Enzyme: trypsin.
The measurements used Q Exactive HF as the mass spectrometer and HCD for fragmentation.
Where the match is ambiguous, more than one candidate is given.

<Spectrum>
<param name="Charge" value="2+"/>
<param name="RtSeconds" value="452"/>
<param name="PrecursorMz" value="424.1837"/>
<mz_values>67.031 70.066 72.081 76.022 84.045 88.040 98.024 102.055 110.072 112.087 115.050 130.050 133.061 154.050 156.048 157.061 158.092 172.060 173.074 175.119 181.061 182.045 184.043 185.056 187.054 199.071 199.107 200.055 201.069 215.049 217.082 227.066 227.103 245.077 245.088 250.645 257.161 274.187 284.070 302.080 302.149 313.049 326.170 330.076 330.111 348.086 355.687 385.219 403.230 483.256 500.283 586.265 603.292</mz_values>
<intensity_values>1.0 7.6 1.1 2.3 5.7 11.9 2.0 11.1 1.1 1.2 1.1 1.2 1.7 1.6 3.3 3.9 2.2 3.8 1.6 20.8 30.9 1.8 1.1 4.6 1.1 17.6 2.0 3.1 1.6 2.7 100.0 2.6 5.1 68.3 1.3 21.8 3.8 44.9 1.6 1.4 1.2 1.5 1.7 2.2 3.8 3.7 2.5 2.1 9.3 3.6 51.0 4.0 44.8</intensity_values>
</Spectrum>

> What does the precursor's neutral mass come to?
846.353 Da, which is the difference m/z − 1.00728 multiplied by 2.

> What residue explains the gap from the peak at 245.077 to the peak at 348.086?
With a residue mass of 103.009, cysteine (C) matches the gap of 103.009.

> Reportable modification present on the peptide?
No, none.

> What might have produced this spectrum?
DECPEVR
Est. probability: 99%

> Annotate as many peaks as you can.
175.119 [y1], 274.187 [y2], 403.230 [y3], 500.283 [y4], 250.645 [y4^2+], 603.292 [y5], 302.149 [y5^2+], 245.077 [b2], 348.086 [b3], 158.092 [y1-NH3], 257.161 [y2-NH3], 385.219 [y3-H2O], 483.256 [y4-NH3], 586.265 [y5-NH3], 227.066 [b2-H2O], 330.076 [b3-H2O], 88.040 [a1], 217.082 [a2], 173.074 [internal CP-CO], 199.107 [internal PE-CO], 201.069 [internal CP], 227.103 [internal PE], 326.170 [internal PEV], 330.111 [internal ECP], 70.066 [immonium P], 72.081 [immonium V], 84.045 [immonium E-H2O], 102.055 [immonium E], 112.087 [immonium R-NH3]

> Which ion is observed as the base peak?
The signal at m/z 217.082 corresponds to a2, namely the first 2 residues (DE), charge 1+, minus CO.